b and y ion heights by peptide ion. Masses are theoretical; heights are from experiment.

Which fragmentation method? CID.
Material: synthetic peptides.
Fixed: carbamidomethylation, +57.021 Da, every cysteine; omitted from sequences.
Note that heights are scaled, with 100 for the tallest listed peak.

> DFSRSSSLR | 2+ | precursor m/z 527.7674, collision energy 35
mz 175.119 intensity 4 "y1", mz 396.720 intensity 3 "y7 2+", mz 462.267 intensity 3 "y4", mz 470.254 intensity 100 "y8 2+"
mz 506.236 intensity 2 "b4", mz 549.299 intensity 6 "y5", mz 767.332 intensity 2 "b7", mz 880.416 intensity 8 "b8"

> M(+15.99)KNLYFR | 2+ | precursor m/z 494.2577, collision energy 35
mz 175.119 intensity 6 "y1", mz 276.138 intensity 18 "b2", mz 322.187 intensity 18 "y2", mz 390.181 intensity 11 "b3"
mz 420.740 intensity 4 "y6 2+", mz 485.251 intensity 61 "y3", mz 503.265 intensity 3 "b4", mz 598.335 intensity 39 "y4"
mz 666.328 intensity 5 "b5", mz 712.378 intensity 100 "y5", mz 813.396 intensity 5 "b6", mz 840.473 intensity 4 "y6"

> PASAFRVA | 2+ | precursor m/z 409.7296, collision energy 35
mz 169.097 intensity 31 "b2", mz 189.123 intensity 1 "y2", mz 256.129 intensity 11 "b3", mz 282.169 intensity 2 "y5 2+"
mz 315.672 intensity 6 "b6 2+", mz 327.166 intensity 21 "b4", mz 345.224 intensity 13 "y3", mz 361.203 intensity 2 "y7 2+"
mz 365.206 intensity 38 "b7 2+", mz 474.235 intensity 5 "b5", mz 492.293 intensity 70 "y4", mz 563.330 intensity 14 "y5"
mz 650.362 intensity 100 "y6", mz 721.399 intensity 26 "y7", mz 729.404 intensity 3 "b7"

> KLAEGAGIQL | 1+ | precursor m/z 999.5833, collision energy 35
mz 313.223 intensity 2 "b3", mz 442.266 intensity 8 "b4", mz 499.287 intensity 17 "b5", mz 558.325 intensity 6 "y6"
mz 570.325 intensity 17 "b6", mz 627.346 intensity 16 "b7", mz 687.367 intensity 5 "y7", mz 740.430 intensity 100 "b8"
mz 758.404 intensity 8 "y8", mz 868.489 intensity 65 "b9", mz 871.488 intensity 5 "y9"